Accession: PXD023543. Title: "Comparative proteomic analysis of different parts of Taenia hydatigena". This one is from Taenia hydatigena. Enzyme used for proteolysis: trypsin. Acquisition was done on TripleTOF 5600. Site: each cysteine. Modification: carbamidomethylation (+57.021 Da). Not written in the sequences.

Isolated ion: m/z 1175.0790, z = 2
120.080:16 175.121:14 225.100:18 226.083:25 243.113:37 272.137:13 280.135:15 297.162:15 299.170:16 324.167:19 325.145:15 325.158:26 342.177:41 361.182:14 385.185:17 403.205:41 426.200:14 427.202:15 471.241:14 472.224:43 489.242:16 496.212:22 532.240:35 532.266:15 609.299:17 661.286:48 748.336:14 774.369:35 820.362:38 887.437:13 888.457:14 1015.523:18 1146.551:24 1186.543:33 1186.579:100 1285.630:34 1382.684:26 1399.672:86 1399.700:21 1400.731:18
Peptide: QNVFYNAINVGNQLIEENNR
Chance of being right: 99%
Modifications: none
Precursor mass error: -3.2 ppm
Explained intensity: 70%
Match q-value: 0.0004
Source protein: Spectrin beta chain (TcWFU_001393, A0ABR4QQL5)
Protein positions: 720-739
Marked peaks: 175.121 is y1, 403.205 is y3, 532.240 is y4, 661.286 is y5, 774.369 is y6, 1015.523 is y8, 1186.579 is y10, 1285.630 is y11, 1399.700 is y12, 243.113 is b2, 342.177 is b3, 489.242 is b4, 272.137 is y2-NH3, 1382.684 is y12-NH3, 225.100 is b2-H2O, 226.083 is b2-NH3, 324.167 is b3-H2O, 325.145 is b3-NH3, 471.241 is b4-H2O, 472.224 is b4-NH3, 748.336 is b6-H2O, 820.362 is b7-NH3, 1146.551 is b10-NH3, 299.170 is internal NAI, 385.185 is internal NVGN, 120.080 is imm. F